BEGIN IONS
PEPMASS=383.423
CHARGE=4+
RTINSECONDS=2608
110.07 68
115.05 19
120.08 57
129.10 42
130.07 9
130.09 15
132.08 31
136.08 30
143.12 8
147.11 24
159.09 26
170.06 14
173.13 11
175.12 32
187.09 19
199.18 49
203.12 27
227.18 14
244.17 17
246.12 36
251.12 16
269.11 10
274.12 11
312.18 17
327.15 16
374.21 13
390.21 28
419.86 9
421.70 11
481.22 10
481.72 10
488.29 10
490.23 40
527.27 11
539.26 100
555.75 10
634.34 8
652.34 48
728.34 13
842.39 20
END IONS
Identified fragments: 175.12 y1 +R, 390.21 y3 +TN, 527.27 y4 +H, 728.34 y6 +NS, 842.39 y7 +N, 421.70 y7 2+, 490.23 y8 2+ +H, 327.15 y8 3+, 555.75 y9 2+ +M, 419.86 y10 3+ +F, 274.12 b2 +SW, 481.22 y8-H2O 2+, 481.72 y8-NH3 2+, 246.12 a2, 269.11 int MH, 110.07 imm H, 120.08 imm F, 159.09 imm W
Sequences that fit:
- SWFMHNNSHTNR 99%
Chemical formula: C65H91N23O19S; Calculated mass: 1529.6582 Da; Backbone bonds with an ion: 8 of 11; From protein: E3 ubiquitin-protein ligase TRIM9 (TRIM9, Q9C026); Position in protein: 625-636

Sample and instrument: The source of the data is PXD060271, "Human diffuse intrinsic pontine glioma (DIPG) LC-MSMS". Sample origin: Homo sapiens. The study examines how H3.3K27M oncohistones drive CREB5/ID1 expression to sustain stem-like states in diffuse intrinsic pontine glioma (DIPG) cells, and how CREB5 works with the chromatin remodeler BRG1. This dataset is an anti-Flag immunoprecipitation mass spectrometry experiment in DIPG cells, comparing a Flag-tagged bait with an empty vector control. Experimental condition: material: cells; extract: anti-Flag immunoprecipitation. Protease for the digest: trypsin. The instrument in this experiment was Q Exactive HF; ions were fragmented by HCD.